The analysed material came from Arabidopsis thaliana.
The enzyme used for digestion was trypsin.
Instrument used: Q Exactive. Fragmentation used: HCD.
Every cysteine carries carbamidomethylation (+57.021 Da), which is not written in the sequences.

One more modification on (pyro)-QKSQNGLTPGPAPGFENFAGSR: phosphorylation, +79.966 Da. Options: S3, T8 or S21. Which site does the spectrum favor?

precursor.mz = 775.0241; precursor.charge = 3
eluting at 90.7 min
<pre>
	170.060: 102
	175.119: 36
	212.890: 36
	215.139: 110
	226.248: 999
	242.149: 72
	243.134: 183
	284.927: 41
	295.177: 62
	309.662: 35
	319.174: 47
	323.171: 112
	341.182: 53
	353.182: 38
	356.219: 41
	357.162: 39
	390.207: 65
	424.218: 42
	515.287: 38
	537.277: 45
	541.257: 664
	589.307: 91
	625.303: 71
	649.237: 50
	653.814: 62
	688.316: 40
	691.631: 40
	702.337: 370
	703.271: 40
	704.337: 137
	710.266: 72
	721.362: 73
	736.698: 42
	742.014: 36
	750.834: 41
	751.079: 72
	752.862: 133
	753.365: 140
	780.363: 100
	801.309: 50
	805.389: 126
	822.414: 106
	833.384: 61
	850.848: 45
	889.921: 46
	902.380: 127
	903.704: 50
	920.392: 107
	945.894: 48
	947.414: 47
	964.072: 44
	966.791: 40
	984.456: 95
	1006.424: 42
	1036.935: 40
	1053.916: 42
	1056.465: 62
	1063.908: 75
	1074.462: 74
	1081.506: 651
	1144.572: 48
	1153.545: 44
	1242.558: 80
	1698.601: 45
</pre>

b_5 at 649.237 and y_15²⁺ at 752.862 will fit S3 but will not fit T8. S3 accounts for y_10²⁺ at 541.257, y_14²⁺ at 702.337 and y_10 at 1081.506, which S21 cannot do. The modification is assigned to S3: (pyro)-QKS(ph)QNGLTPGPAPGFENFAGSR.

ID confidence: near certain, 99%
Marked peaks: 175.12 = y_1, 215.14 = internal LT, 319.17 = y_3, 323.17 = internal PGPA, 353.18 = internal TPGP, 390.21 = y_4, 537.28 = y_5, 541.26 = y_10²⁺, 625.30 = y_12²⁺, 649.24 = b_5, 653.81 = y_13²⁺, 702.34 = y_14²⁺, 721.36 = b_7-H3PO4, 752.86 = y_15²⁺, 753.37 = y_15²⁺+i, 780.36 = y_7, 822.41 = b_8-H3PO4, 902.38 = b_8-H2O, 920.39 = b_8, 984.46 = y_9, 1056.47 = b_10-H2O, 1074.46 = b_10, 1081.51 = y_10, 1144.57 = b_12-H3PO4, 1242.56 = b_12